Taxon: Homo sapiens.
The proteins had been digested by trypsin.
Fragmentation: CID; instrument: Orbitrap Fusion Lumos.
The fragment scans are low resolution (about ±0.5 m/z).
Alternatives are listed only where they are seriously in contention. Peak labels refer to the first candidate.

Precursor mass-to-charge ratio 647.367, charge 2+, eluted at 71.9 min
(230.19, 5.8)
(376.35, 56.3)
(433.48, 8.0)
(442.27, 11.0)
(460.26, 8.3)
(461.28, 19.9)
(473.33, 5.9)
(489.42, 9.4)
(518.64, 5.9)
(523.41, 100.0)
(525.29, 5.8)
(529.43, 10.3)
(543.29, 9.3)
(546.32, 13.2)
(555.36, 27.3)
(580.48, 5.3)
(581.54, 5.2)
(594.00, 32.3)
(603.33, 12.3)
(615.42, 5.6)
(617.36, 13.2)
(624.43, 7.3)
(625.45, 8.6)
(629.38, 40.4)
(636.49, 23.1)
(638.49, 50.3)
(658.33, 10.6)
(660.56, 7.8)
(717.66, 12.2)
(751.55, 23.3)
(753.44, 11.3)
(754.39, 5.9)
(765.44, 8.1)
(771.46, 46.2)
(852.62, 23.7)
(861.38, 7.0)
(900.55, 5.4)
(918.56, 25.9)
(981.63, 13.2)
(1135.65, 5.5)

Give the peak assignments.
y1 +K(tmt) = 376.35, y2 +F = 523.41, y3 +I = 636.49, y4 +D = 751.55, y5 +T = 852.62, y6 +E = 981.63, y7^2+ +Q = 555.36, b4 = 442.27, b5 +T = 543.29, b6 +D = 658.33, b7 +I = 771.46, b8 +F = 918.56, y7-18^2+ = 546.32, b5-18 = 525.29, b7-18 = 753.44, b8-18 = 900.55, precursor-18^2+ = 638.49

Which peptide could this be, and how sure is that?
LAQETDIFK(tmt) - 0.99

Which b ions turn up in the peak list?
b4, b5, b6, b7 and b8.

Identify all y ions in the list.
y1, y2, y3, y4, y5, y6 and y7.